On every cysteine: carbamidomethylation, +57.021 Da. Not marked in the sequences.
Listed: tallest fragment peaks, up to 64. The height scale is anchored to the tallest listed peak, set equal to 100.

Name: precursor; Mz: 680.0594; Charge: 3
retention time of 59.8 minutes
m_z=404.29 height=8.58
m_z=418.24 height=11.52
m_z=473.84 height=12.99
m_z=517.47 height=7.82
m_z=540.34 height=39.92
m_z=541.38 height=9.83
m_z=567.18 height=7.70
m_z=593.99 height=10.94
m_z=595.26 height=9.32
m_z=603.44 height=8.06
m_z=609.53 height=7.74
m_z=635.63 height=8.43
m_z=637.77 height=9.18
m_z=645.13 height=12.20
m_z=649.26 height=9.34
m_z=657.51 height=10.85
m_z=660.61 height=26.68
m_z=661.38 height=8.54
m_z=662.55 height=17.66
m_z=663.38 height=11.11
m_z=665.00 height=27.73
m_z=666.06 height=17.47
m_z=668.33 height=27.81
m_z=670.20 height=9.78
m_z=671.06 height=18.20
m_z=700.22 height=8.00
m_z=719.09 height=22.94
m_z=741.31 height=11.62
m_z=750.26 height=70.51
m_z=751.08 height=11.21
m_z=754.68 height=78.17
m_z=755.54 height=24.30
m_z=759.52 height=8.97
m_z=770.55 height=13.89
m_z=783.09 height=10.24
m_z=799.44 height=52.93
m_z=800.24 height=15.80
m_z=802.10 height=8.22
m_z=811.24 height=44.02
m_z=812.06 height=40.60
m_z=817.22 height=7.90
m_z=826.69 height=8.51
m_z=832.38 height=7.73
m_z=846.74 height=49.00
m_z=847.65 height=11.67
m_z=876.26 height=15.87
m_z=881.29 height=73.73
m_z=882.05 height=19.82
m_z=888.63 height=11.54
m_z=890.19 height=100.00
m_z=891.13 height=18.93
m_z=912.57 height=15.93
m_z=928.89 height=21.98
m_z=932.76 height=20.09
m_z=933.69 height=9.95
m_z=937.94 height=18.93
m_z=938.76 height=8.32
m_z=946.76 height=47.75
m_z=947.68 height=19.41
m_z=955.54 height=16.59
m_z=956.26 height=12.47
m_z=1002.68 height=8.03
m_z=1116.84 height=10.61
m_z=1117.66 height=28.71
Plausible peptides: {"[Delta:H(2)C(2)]-RELDVVREQLTAAIASLK": "favoured, 70%"}
Ion assignments: b16^2+ = 890.19 | b13^2+ = 754.68 | y14^2+ = 750.26 | b15^2+ = 846.74 | b17^2+ = 946.76 | b14^2+ = 811.24 | b4 = 540.34 | b12^2+ = 719.09 | y17^2+ = 928.89 | y4 = 418.24 | b4 isotope = 541.38 | b9-H2O^2+ = 567.18

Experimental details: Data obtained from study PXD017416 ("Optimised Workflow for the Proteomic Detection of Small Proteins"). The sample was taken from Bacillus subtilis subsp. subtilis str. 168. Conditions of this sample: strain: 168 trp+; material: cells (intracellular proteins); extract: Lys-C digest; method: LTQ Orbitrap Elite, CID. The method of fragmentation was CID. Fragment tolerance: 0.5 m/z.